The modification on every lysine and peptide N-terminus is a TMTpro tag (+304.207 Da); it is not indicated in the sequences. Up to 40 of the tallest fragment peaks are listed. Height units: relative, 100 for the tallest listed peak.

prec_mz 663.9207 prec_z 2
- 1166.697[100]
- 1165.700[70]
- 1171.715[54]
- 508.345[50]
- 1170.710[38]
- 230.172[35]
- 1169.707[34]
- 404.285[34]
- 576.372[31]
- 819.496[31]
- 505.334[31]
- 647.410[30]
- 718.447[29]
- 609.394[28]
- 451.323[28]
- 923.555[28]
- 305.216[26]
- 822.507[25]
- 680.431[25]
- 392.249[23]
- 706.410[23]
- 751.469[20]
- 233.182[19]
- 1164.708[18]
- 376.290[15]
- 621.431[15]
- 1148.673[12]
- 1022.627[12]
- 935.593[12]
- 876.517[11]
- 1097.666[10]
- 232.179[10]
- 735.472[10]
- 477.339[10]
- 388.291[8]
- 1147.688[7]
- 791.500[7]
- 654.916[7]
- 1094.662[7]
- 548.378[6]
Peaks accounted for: cleaved tag = 305.22; b1 = 392.25; y1 = 451.32; a2 = 477.34; b2 = 505.33; y2 = 508.35; a3 = 548.38; b3 = 576.37; y3 = 609.39; b4 = 647.41; precursor-H2O++ = 654.92; y4 = 680.43; b5 = 718.45; y5 = 751.47; a6 = 791.50; b6 = 819.50; y6 = 822.51; b7 = 876.52; y7 = 935.59
Match: SLAAATGK [confident, 99%]
Chemical formula: C46[13C]14H105N11[15N]4O17
Calculated monoisotopic mass: 1325.8164 Da
Error: +7.9 ppm
Bonds covered: 7 of 7
Species: Mus musculus
Observed mass: 1325.827 Da
Order not shown by the fragments: none

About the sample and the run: Species sampled: Mus musculus. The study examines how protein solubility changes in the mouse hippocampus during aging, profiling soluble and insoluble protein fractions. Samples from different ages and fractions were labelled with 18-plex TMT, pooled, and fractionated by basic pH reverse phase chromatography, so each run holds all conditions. Sample details: run type: fraction series; material: hippocampus; fraction: 7. Proteolysis was carried out with trypsin. Instrument and fragmentation method: Orbitrap Exploris 480, HCD.